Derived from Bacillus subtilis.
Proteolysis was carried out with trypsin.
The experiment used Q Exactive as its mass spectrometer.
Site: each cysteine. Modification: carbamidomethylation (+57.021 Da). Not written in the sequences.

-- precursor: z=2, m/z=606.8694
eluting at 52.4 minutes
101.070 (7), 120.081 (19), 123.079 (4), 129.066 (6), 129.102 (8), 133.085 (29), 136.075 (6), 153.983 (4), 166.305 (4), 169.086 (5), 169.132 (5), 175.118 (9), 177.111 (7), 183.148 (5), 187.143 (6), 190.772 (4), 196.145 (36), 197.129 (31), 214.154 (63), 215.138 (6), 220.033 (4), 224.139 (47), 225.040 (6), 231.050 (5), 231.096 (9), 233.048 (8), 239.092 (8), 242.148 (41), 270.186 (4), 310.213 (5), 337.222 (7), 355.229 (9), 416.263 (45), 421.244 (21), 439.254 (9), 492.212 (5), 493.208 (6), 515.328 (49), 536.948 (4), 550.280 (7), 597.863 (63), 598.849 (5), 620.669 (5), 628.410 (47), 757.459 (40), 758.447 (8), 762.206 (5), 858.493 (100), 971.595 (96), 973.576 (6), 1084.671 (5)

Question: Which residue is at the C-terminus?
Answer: R (arginine).

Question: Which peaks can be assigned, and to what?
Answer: y1 at 175.118, y4 at 416.263, y5 at 515.328, y6 at 628.410, y7 at 757.459, y8 at 858.493, y9 at 971.595, y10 at 1084.671, b2 at 242.148, b3 at 355.229, y8-17^2 at 421.244, b2-18 at 224.139, b3-18 at 337.222, b4-17 at 439.254, a1 at 101.070, a2 at 214.154, parent-18^2 at 597.863, int(IT-28) at 187.143, int(IT-18) at 197.129, int(IT) at 215.138, int(TE) at 231.096

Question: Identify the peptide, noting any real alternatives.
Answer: QLITEIVGLAR
Chance of being right: 0.99
Competing matches: nothing close

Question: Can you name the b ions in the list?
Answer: b2 and b3.

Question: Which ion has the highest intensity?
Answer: The signal at m/z 858.493 corresponds to y8, namely the last 8 residues (TEIVGLAR), charge 1+.

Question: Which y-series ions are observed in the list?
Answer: y1, y4, y5, y6, y7, y8, y9 and y10.

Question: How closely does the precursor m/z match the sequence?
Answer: Theory gives m/z 606.8692; the error is then +0.4 ppm.